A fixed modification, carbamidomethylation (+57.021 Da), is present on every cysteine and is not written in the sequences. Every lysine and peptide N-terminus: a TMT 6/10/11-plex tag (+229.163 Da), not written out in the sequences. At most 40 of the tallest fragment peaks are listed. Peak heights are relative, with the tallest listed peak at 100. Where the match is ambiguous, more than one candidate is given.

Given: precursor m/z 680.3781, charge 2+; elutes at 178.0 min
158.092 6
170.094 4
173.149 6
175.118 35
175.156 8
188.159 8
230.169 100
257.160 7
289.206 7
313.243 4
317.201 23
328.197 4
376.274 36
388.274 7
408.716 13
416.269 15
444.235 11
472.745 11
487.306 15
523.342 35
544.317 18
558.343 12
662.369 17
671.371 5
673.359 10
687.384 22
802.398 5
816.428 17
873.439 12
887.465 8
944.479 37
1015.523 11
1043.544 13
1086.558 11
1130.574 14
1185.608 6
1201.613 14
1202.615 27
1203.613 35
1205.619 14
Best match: SVAAEEAGAAVR
ID confidence: 99%
Mods: only the fixed ones | Chemical formula: C54[13C]4H99N16[15N]O20 | Calculated monoisotopic mass: 1358.7357 Da | Bonds covered: 11 of 11
Matched peaks: 230.169 [cleaved tag], 944.479 [b8], 175.118 [y1], 317.201 [b1], 687.384 [b5], 544.317 [y6], 816.428 [b6], 416.269 [b2], 487.306 [b3], 1043.544 [y11], 873.439 [y9], 558.343 [b4], 1015.523 [b9], 1086.558 [b10], 472.745 [y10(2+)], 673.359 [y7], 887.465 [b7], 257.160 [y2-NH3], 388.274 [a2], 289.206 [a1], 158.092 [y1-NH3], 802.398 [y8], 671.371 [precursor-H2O(2+)], 328.197 [y3-NH3]

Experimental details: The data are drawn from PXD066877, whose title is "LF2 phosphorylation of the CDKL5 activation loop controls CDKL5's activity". The sample was taken from Chlamydomonas reinhardtii. Recorded for this sample: method: TMT 6-plex, Q Exactive Plus. Digestion enzyme: trypsin. The data were collected using HCD fragmentation.